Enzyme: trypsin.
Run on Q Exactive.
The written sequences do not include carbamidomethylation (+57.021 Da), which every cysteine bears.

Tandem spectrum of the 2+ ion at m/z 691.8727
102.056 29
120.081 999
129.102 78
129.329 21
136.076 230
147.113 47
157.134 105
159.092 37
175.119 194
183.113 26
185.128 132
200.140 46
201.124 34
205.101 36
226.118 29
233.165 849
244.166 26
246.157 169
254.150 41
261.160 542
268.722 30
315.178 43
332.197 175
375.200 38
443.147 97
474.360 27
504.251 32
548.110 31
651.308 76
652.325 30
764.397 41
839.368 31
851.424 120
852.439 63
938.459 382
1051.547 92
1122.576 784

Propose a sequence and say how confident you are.
1. FIALSSLFEEAR [99%]

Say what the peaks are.
* 120.081 = Imm-F
* 233.165 = a2
* 1122.576 = y10
* 261.160 = b2
* 938.459 = y8
* 175.119 = y1
* 332.197 = b3
* 246.157 = y2
* 185.128 = internal IA
* 851.424 = y7
* 157.134 = internal IA-CO
* 1051.547 = y9
* 651.308 = y5
* 764.397 = y6
* 375.200 = y3
* 201.124 = internal LS
* 102.056 = Imm-E
* 183.113 = internal LS-H2O

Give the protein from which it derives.
Response regulatory domain-containing protein (FUT82_09520, A0A0B7GVN6, Treponema phagedenis), residues 86 to 97.

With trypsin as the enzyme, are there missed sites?
No.

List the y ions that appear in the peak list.
y1, y2, y3, y5, y6, y7, y8, y9 and y10.